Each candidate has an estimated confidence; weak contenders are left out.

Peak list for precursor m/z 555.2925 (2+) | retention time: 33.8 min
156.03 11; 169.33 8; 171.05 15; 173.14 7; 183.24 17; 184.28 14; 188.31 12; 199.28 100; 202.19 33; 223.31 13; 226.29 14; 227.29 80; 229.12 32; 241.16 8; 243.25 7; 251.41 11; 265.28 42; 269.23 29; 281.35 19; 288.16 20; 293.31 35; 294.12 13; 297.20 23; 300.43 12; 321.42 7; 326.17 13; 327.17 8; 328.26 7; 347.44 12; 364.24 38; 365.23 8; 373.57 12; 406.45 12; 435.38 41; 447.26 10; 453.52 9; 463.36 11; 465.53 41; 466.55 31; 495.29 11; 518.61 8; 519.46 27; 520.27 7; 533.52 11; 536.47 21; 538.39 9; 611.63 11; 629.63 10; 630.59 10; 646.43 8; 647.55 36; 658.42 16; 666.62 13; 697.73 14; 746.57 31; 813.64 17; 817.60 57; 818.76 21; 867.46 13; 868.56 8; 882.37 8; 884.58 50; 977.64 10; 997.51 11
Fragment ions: {"y2 +LH": 269.23, "y3 +H": 406.45, "y4 +L": 519.46, "y5 +Q": 647.55, "y6 +V": 746.57, "y7 +A": 817.60, "b2 +YE": 293.31, "b3 +A": 364.24, "b4 +V": 463.36, "a2": 265.28, "b3 13C": 365.23, "y4 13C": 520.27, "y7 13C": 818.76}
First choice: YEAVQLHLH [99%]
Specificity: one end was not made by the enzyme

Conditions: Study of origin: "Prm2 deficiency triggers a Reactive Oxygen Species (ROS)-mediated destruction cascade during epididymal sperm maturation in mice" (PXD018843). Sample species: Mus musculus. The proteins underwent trypsin digestion. MS/MS on LTQ Orbitrap Elite, fragmentation by CID. Expect fragment mass errors of up to 0.5 m/z.